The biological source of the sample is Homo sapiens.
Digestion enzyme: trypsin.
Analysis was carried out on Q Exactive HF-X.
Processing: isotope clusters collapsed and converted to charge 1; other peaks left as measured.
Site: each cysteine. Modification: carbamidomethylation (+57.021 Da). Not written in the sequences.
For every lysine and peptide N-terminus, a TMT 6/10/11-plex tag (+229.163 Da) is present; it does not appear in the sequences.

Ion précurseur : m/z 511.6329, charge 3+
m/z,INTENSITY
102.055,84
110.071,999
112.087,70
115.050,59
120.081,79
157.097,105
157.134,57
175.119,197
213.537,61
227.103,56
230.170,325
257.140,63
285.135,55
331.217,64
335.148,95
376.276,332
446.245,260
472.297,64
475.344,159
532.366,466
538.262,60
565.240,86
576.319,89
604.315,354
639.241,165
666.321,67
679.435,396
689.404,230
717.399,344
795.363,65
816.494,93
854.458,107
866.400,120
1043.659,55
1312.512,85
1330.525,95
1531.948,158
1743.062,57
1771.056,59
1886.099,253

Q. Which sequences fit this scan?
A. TN[+0.9840]GTIHFGVK - 99%

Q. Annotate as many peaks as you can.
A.
110.07	imm H
120.08	imm F
157.10	internal GV
230.17	tag ion
257.14	internal HF-CO
285.14	internal HF
331.22	b1
376.28	y1
446.25	b2
475.34	y2
532.37	y3
576.32	a4
604.32	b4
679.44	y4
689.40	a5
717.40	b5
816.49	y5
854.46	b6

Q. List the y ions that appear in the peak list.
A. y1, y2, y3, y4 and y5.

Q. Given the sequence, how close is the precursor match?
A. With a calculated m/z of 511.6328, the error comes to +0.3 ppm.

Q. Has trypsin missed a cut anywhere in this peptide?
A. The peptide contains none.